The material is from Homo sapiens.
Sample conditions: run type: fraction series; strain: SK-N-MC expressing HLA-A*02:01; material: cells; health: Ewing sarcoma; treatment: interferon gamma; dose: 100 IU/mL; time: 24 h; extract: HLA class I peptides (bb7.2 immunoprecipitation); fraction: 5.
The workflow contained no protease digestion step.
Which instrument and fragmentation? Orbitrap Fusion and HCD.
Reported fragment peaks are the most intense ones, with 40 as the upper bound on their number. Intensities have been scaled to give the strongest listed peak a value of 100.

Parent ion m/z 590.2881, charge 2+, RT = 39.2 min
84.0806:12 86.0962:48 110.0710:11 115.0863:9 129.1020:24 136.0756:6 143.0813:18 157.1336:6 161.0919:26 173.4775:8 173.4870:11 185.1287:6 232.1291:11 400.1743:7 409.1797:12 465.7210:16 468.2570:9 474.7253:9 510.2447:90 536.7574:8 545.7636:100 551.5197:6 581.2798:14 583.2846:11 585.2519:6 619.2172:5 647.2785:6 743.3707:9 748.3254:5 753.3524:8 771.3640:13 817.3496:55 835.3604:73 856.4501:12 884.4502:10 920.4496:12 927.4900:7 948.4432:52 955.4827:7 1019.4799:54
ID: RLM(+15.99)DDTSIAAA
Confidence: high, 99%
Chemical formula: C47H82N14O19S
Calculated monoisotopic mass: 1178.5601 Da
Explained intensity: 83%
Backbone bonds with an ion: 6 of 10
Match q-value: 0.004
Source protein: Trafficking protein particle complex subunit 11 (TRAPPC11, Q7Z392)
Position in protein: 1123-1133
Organism: Homo sapiens
Order not fixed by the main ion series: R1-D5
Assigned peaks: imm(L/I) 86.10; y2-18 143.08; int. IA-28 157.13; y2 161.09; int. IA 185.13; y3 232.13; b7-18^2 409.18; b8-18^2 465.72; b4-64 468.26; b8^2 474.73; b9^2 510.24; b10-18^2 536.76; b10^2 545.76; p-18^2 581.28; b5-64 583.28; b5 647.28; b6 748.33; b7-64 771.36; b7-18 817.35; b7 835.36; b8-64 884.45; a8 920.45; b8 948.44; b9-64 955.48; b9 1019.48